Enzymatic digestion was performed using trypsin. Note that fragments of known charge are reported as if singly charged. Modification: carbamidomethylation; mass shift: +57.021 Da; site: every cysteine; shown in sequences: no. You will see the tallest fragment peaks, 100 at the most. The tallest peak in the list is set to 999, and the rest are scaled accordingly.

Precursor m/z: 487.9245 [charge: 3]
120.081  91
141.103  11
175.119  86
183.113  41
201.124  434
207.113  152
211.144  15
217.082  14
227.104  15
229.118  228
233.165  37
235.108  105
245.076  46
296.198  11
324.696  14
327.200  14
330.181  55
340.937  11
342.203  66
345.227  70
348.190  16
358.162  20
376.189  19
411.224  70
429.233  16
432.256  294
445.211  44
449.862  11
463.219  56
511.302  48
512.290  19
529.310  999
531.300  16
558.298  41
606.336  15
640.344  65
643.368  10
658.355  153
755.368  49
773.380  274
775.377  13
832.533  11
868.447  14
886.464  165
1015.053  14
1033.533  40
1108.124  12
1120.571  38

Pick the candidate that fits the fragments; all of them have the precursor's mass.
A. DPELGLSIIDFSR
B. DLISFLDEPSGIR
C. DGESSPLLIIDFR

Answer B: DLISFLDEPSGIR. Matching the b and y ions to the spectrum gives 1 for A, 12 for B and 1 for C.

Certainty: 0.99
Fragment assignments:
F immonium 120.081
y1 175.119
a2 201.124
int. SF-CO 207.113
int. DE-CO 217.082
int. EP 227.104
b2 229.118
int. SF 235.108
int. DE 245.076
int. ISF-H2O 330.181
b3 342.203
y3 345.227
int. ISF 348.190
int. LDE 358.162
int. FLD 376.189
b4-H2O 411.224
b4 429.233
y4 432.256
int. SFLD 463.219
y5-H2O 511.302
y5 529.310
b5-H2O 558.298
y6-H2O 640.344
y6 658.355
y7-H2O 755.368
y7 773.380
y8-H2O 868.447
y8 886.464
y9 1033.533
y10 1120.571